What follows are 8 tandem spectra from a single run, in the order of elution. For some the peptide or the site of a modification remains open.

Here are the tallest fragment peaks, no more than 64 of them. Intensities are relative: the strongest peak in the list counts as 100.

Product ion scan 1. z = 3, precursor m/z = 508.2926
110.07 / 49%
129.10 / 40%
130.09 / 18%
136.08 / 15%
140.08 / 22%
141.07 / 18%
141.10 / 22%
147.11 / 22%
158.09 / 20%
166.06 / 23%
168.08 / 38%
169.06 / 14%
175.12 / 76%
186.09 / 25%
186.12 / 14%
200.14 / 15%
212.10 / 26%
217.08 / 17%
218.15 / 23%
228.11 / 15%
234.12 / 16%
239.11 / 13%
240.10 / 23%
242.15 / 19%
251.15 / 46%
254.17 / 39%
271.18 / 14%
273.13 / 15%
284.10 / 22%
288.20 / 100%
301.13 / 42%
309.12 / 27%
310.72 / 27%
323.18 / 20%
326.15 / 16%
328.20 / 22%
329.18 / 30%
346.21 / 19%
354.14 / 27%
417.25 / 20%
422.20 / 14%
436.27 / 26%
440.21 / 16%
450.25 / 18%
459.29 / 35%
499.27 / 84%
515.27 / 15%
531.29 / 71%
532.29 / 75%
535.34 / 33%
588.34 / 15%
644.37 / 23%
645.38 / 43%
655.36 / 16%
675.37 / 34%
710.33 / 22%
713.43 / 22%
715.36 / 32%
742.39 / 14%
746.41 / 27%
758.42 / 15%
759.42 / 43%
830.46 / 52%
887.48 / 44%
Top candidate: LHK[+57.0215]VIEASEIQAK
Match probability: 0.75
Not ruled out: anything else (confidence 0.25)
Marked peaks: {"110.07": "Imm-H", "129.10": "y1-H2O", "130.09": "y1-NH3", "147.11": "y1", "200.14": "y2-H2O", "218.15": "y2", "251.15": "b2", "328.20": "y3-H2O", "329.18": "y3-NH3", "346.21": "y3", "436.27": "b3", "459.29": "y4", "535.34": "b4", "588.34": "y5", "675.37": "y6", "746.41": "y7"}

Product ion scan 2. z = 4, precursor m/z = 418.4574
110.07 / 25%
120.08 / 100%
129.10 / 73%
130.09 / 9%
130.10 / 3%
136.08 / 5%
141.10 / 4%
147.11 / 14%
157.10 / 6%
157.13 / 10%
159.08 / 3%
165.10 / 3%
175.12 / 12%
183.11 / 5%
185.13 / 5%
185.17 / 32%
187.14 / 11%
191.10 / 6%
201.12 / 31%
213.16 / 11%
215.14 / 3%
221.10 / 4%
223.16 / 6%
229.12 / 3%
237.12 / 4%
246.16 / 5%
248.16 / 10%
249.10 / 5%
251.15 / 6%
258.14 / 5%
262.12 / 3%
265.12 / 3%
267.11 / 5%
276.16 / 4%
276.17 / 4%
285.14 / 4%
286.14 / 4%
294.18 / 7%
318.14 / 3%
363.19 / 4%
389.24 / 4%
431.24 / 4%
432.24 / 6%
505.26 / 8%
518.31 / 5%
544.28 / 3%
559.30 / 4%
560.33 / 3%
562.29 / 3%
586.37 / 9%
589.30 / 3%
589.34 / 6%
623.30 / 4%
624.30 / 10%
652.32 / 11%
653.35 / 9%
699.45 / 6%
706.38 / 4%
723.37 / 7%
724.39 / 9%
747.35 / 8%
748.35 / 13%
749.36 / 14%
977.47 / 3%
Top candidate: unknown

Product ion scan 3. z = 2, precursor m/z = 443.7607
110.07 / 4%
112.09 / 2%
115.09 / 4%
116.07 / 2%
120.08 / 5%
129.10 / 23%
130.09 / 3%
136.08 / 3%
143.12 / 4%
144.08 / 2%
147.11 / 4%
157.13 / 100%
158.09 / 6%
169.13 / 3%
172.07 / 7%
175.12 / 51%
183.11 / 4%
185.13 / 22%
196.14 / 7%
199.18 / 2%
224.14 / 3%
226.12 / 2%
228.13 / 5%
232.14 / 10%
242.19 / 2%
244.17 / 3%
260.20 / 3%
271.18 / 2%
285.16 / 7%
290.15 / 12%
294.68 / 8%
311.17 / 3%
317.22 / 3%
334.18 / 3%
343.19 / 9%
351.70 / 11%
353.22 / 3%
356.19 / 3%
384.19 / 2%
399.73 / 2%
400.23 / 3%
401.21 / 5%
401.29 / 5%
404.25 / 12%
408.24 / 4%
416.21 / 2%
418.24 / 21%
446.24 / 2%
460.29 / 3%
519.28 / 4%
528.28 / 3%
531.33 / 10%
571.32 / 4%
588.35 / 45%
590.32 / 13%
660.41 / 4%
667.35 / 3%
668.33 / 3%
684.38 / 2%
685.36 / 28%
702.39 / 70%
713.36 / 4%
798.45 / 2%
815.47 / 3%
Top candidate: ALNGLKDR
Match probability: 0.99
Explained intensity: 73% | Peptide ends: one end was not made by the enzyme
Marked peaks: {"112.09": "Imm-R-NH3", "144.08": "int NG-CO", "157.13": "a2", "158.09": "y1-NH3", "172.07": "int NG", "175.12": "y1", "185.13": "b2", "228.13": "int LN", "242.19": "int LK", "271.18": "a3", "285.16": "int LNG", "290.15": "y2", "294.68": "y5++", "343.19": "y6-NH3++", "351.70": "y6++", "356.19": "b4", "399.73": "y7-NH3++", "400.23": "y3-H2O", "401.21": "y3-NH3", "408.24": "y7++", "418.24": "y3", "531.33": "y4", "571.32": "y5-NH3", "588.35": "y5", "684.38": "y6-H2O", "685.36": "y6-NH3", "702.39": "y6", "798.45": "y7-NH3", "815.47": "y7"}

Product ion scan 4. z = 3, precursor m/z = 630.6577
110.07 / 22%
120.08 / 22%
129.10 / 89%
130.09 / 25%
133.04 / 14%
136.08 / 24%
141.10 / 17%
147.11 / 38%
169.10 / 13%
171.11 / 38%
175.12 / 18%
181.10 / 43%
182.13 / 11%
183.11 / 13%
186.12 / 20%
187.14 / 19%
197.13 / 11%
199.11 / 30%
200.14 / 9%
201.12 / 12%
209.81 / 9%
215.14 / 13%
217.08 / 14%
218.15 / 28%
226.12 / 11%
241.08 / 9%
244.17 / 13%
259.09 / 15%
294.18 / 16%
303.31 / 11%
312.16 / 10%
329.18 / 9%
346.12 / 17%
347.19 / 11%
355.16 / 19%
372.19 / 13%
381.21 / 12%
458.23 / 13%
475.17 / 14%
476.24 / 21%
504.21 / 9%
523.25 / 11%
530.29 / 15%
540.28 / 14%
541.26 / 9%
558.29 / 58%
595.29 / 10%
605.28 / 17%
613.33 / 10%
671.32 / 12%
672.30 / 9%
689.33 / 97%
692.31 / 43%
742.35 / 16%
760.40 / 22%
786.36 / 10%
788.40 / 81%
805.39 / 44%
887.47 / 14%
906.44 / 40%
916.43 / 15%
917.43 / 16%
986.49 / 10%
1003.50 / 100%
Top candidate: no reliable match

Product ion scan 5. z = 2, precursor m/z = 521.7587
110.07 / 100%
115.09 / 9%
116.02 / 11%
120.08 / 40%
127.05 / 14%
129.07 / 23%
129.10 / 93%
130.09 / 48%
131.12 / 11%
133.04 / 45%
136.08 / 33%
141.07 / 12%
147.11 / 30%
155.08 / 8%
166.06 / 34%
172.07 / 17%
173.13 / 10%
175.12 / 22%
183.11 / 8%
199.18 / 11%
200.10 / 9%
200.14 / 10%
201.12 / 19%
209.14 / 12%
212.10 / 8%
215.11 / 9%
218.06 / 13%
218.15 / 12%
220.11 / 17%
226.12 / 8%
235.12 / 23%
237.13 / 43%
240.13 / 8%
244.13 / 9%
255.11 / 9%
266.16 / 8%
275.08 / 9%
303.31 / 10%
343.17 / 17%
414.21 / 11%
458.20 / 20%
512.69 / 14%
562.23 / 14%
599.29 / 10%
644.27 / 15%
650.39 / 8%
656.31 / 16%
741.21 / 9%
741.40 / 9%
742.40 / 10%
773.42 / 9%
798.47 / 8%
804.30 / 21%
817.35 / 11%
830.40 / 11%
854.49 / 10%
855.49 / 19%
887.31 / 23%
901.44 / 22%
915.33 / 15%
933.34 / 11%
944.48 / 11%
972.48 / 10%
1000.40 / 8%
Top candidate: LLC[+57.0215]GGGAAAD[-18.0106]R
Match probability: 0.40
Not ruled out: anything else (confidence 0.60)
Marked peaks: {"133.04": "Imm-C(cam)", "175.12": "y1", "199.18": "a2", "255.11": "y2-NH3", "343.17": "y3", "414.21": "y4", "599.29": "y7", "656.31": "y8"}

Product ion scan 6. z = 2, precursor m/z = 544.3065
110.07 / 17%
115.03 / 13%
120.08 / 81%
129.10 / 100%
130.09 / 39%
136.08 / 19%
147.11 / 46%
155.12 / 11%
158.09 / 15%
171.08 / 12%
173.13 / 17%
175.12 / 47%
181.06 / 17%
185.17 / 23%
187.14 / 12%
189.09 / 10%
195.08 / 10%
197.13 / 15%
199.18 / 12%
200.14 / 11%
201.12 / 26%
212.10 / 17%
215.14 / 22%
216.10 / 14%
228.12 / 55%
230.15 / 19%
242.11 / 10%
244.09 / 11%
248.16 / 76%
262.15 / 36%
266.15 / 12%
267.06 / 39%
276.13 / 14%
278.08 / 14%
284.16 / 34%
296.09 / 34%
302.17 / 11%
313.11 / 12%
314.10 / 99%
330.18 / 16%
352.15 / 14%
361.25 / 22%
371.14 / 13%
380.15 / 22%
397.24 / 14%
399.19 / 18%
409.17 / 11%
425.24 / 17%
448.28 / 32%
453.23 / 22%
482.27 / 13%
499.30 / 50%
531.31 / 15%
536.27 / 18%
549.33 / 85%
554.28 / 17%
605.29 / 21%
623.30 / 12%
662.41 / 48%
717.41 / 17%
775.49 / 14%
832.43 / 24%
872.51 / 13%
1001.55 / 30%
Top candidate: SQD[-18.0106]LLTSLTK
Match probability: 0.60
Not ruled out: S[-18.0106]QDLLTSLTK (confidence 0.25)
Marked peaks (top candidate): {"129.10": "y1-H2O", "130.09": "y1-NH3", "147.11": "y1", "216.10": "b2", "230.15": "y2-H2O", "248.16": "y2", "284.16": "int LTS-H2O", "296.09": "b3-NH3", "302.17": "int LTS", "313.11": "b3", "361.25": "y3", "409.17": "b4-NH3", "425.24": "int D[-18.0106]LLT", "448.28": "y4", "531.31": "y5-H2O", "549.33": "y5", "623.30": "b6-NH3", "662.41": "y6", "775.49": "y7", "872.51": "y8"}

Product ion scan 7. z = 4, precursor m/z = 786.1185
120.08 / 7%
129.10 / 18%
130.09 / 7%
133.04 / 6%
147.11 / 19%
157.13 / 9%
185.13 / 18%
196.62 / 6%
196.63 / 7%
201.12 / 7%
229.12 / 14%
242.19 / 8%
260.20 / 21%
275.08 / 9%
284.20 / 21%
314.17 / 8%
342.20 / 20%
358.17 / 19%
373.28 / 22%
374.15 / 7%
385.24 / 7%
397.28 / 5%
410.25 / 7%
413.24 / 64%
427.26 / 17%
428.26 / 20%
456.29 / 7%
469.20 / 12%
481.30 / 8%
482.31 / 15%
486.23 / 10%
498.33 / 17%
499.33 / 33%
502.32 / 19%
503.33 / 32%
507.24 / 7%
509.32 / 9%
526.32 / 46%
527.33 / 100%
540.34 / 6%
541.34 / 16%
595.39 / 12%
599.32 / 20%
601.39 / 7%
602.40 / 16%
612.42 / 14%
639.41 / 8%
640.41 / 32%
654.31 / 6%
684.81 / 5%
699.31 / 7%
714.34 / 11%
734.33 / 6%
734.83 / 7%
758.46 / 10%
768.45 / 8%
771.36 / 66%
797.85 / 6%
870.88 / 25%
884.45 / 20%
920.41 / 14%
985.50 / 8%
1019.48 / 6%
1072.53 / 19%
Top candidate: C[+57.0215]NVSSLHTSHC[+57.0215]LASGEVMVSTLGDLQGN[-17.0265]GK
Match probability: 0.35
Not ruled out: anything else (confidence 0.65)
Marked peaks: {"129.10": "y1-H2O", "130.09": "y1-NH3", "133.04": "a1", "147.11": "y1", "275.08": "b2", "358.17": "y4", "374.15": "b3", "469.20": "y5-NH3", "486.23": "y5", "599.32": "y6", "714.34": "y7", "734.33": "b13++", "734.83": "b13++ isotope", "771.36": "y8", "797.85": "b15-NH3++", "870.88": "b16++", "884.45": "y9", "920.41": "b17++", "985.50": "y10", "1072.53": "y11"}

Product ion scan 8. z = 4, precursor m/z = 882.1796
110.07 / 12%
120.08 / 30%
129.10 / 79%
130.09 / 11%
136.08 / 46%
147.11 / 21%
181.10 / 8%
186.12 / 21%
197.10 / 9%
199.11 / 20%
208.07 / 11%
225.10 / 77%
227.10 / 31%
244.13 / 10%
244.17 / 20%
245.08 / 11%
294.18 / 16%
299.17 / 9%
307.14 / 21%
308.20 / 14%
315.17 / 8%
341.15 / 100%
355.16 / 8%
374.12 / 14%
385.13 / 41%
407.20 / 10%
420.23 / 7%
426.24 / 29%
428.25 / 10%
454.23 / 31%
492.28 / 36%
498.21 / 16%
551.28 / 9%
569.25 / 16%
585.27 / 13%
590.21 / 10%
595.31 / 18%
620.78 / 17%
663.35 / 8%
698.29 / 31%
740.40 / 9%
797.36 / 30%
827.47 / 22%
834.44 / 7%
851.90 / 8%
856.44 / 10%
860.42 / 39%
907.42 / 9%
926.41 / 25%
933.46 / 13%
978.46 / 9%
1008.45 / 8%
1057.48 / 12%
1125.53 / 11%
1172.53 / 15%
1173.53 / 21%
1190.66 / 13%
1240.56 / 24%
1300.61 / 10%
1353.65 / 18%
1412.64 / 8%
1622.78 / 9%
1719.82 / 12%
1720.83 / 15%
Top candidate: unassigned

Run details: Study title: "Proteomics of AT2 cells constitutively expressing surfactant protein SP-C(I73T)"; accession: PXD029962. The sample was sourced from Mus musculus. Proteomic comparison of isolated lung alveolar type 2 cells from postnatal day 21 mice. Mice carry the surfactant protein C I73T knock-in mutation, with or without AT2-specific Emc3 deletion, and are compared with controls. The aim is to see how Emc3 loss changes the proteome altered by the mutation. Conditions of this sample: strain: C57BL/6J; material: isolated lung alveolar type 2 cells; genotype: Sftpc I73T knock-in (I73T/CreERT). The digest was prepared with trypsin. The spectra come from Q Exactive HF, and fragmentation was by HCD.